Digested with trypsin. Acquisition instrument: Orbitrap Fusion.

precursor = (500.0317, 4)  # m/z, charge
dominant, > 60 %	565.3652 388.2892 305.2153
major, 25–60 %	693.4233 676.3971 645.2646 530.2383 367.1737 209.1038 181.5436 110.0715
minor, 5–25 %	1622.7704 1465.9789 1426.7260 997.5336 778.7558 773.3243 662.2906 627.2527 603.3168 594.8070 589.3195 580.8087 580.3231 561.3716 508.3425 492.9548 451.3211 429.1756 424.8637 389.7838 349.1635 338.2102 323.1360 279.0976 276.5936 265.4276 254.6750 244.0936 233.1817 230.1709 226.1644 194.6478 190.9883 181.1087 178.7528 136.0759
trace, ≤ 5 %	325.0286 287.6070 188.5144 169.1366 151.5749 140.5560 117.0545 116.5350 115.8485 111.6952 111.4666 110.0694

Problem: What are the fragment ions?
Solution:
451.3211  y1
226.1644  y1++
508.3425  y2
254.6750  y2++
565.3652  y3
693.4233  y4
209.1038  b2
367.1737  b4
530.2383  b5
645.2646  b6
323.1360  b6++
773.3243  b7
603.3168  b8++
676.3971  y4-NH3
349.1635  b4-H2O
627.2527  b6-H2O
594.8070  b8-NH3++
181.1087  a2
244.0936  int. DQ
279.0976  int. YD
561.3716  int. QK[+304.2071]
110.0715  H immonium
136.0759  Y immonium
305.2153  tag ion

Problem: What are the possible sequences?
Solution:
  HAGTYDQK[+304.2071]VQGGK[+304.2071] (0.99)

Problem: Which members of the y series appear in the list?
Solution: y1, y2, y3 and y4.